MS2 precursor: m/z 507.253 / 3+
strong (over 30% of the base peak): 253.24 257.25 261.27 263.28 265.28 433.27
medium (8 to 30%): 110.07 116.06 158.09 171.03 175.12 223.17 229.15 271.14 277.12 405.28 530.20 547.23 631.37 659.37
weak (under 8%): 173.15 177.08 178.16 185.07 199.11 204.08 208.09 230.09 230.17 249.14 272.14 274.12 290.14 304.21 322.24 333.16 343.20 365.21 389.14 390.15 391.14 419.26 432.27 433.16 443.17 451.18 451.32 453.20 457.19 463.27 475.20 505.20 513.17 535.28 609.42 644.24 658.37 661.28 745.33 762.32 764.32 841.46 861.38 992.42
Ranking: {"(+304.21)-QPEVTNPC(+57.02)DR": 0.99}
PTMs: a TMTpro tag on the N-terminus and carbamidomethylation on C8; Formula: C56[13C]7H103N17[15N]2O22S; Residues whose order the peaks leave open: P2-E3, P7-C8
Fragment annotation:
158.09,y1-NH3
175.12,y1
272.14,y2-H2O
274.12,y4 2+
290.14,y2
405.28,a1
433.27,b1
530.20,y4-NH3
547.23,y4
631.37,a3
644.24,y5-NH3
659.37,b3
661.28,y5
762.32,y6
841.46,b5-H2O
861.38,y7

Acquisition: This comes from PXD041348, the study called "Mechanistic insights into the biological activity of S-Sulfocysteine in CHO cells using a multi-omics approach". The sample derives from Cricetulus griseus. Sample conditions: run type: fraction series; strain: CHO-K1 GS; material: cells; extract: tryptic peptides, high pH reversed-phase fraction; fraction: fraction 1. The protease here was trypsin. Acquisition was done on timsTOF Pro.